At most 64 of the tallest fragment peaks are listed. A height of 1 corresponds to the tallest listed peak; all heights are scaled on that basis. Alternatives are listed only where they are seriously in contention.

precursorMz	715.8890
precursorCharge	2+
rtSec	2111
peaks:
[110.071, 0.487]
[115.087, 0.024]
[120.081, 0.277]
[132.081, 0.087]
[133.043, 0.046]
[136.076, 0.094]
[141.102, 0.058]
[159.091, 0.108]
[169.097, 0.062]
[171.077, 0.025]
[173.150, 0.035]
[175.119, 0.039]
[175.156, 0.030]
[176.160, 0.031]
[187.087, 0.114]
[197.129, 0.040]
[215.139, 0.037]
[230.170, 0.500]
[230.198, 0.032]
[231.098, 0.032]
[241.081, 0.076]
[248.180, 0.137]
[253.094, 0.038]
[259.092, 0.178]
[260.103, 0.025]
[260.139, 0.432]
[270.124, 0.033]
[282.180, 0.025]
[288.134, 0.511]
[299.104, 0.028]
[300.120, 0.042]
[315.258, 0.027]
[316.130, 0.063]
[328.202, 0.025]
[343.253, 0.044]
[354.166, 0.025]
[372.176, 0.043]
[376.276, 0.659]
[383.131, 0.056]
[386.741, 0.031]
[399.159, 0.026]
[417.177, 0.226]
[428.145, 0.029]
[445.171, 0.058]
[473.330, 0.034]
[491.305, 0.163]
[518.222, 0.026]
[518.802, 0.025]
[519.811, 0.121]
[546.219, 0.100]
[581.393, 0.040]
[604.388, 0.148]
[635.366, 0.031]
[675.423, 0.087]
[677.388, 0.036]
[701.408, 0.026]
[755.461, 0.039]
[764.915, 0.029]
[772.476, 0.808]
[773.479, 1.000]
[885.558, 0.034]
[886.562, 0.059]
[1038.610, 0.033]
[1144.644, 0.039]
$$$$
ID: TWEEIPALDK(tmt)
Est. probability: 0.99
Not ruled out: -
PTMs: a TMT 6/10/11-plex tag on K10
Calculated monoisotopic mass: 1429.7656 Da
Matched intensity: 57%
Bond coverage: 8 of 9
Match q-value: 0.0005
Observed mass: 1429.763 Da
Stretches of unproven order: T1-W2
Assigned peaks: 376.276 is y1, 491.305 is y2, 604.388 is y3, 675.423 is y4, 772.476 is y5, 386.741 is y5^2, 885.558 is y6, 288.134 is b2, 417.177 is b3, 546.219 is b4, 270.124 is b2-H2O, 260.139 is a2, 518.222 is a4, 141.102 is int(PA-CO), 169.097 is int(PA), 231.098 is int(EE-CO), 241.081 is int(EE-H2O), 259.092 is int(EE), 282.180 is int(IPA), 316.130 is int(WE), 354.166 is int(EEI-H2O), 372.176 is int(EEI), 445.171 is int(WEE), 159.091 is immonium W, 230.170 is intact tag

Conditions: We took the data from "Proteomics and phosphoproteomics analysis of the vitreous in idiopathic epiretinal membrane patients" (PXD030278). Sample origin: Homo sapiens. Sample details: material: vitreous humor. Cleavage enzyme: trypsin. For these measurements the instrument was Orbitrap Exploris 480 and fragmentation was done by HCD.